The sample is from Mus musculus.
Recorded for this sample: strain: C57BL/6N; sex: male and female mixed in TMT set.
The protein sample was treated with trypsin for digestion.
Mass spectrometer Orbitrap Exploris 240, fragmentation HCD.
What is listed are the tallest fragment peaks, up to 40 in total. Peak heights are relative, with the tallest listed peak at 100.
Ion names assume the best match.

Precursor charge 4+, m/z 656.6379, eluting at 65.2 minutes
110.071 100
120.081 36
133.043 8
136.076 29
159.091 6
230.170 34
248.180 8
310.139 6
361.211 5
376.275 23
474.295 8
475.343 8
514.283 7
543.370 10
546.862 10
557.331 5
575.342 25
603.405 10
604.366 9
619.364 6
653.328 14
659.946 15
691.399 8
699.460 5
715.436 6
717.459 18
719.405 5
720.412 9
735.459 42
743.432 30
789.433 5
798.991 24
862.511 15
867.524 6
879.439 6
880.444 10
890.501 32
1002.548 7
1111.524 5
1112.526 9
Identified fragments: 376.28 y1; 475.34 y2; 735.46 y4; 546.86 y5++; 603.41 y6++; 659.95 y7++; 717.46 y8++; 798.99 y9++; 867.52 y10++; 361.21 b1; 474.30 b2; 575.34 b3; 743.43 b5; 890.50 b6; 514.28 b7++; 653.33 b9++; 557.33 b3-H2O; 715.44 a5; 862.51 a6; 699.46 internal-DILK(tmt); 110.07 immonium H; 120.08 immonium F; 136.08 immonium Y; 230.17 cleaved tag
First choice: (tmt)-MLTPAFHYDILK(tmt)PYVK(tmt)
Probability correct: 0.99
Lower-ranked matches: none found
Modifications: a TMT 6/10/11-plex tag on the N-terminus, a TMT 6/10/11-plex tag on K12 and a TMT 6/10/11-plex tag on K16
Molecular formula: C118[13C]12H202N23[15N]3O28S
Monoisotopic mass: 2622.5216 Da
Share of listed intensity explained: 81%
Measured neutral mass: 2622.522 Da